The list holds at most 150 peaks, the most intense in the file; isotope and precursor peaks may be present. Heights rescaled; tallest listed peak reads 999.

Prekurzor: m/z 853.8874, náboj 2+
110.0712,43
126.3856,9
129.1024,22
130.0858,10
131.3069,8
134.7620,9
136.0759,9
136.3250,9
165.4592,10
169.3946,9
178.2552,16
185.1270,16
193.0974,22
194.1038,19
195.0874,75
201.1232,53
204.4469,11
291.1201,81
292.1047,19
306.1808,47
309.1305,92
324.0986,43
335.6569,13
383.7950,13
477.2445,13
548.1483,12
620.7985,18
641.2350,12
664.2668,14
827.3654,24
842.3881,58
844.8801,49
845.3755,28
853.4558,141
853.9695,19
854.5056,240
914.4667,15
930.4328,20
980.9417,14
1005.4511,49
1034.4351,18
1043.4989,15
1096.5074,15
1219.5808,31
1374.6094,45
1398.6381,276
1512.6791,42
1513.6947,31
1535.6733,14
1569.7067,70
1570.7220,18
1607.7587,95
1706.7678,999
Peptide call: HGNPEEEEWLTAER[+10.0083]
Est. probability: 0.90
Modifications: a heavy SILAC label on R14
Molecular formula: C66[13C]6H105N17[15N]4O27
Calculated monoisotopic mass: 1705.7571 Da
Bonds covered: 6 of 13
Observed mass: 1705.760 Da
Order taken from the database: P4-E6, E8-E13
Ion assignments: 110.0712 Imm-H, 185.1270 y1, 195.0874 b2, 291.1201 b3-18, 292.1047 b3-17, 309.1305 b3, 664.2668 b6, 844.8801 precursor-18^2, 845.3755 precursor-18^2 13C, 914.4667 y7, 1043.4989 y8, 1398.6381 y11, 1512.6791 y12, 1513.6947 y12 13C, 1569.7067 y13, 1570.7220 y13 13C, 1706.7678 precursor

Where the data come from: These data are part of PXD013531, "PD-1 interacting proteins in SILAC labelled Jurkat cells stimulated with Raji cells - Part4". Species: Homo sapiens. Jurkat-PD-1-OST cells mixed with SILAC heavy (Lys8/Arg10) Raji cells plus SEE, lysed in n-dodecyl-β-maltoside, Strep-Tactin affinity purification, trypsin digestion; Orbitrap Fusion Lumos HCD data-dependent acquisition. Sample conditions: strain: Jurkat T cells with heavy-labelled Raji B cells; material: PD-1-OST affinity-purified complexes from cell lysate; extract: Strep-Tactin affinity purification. Proteins were digested with trypsin. Which instrument? Orbitrap Fusion Lumos. The software merged each recognised isotope cluster into one peak at charge 1.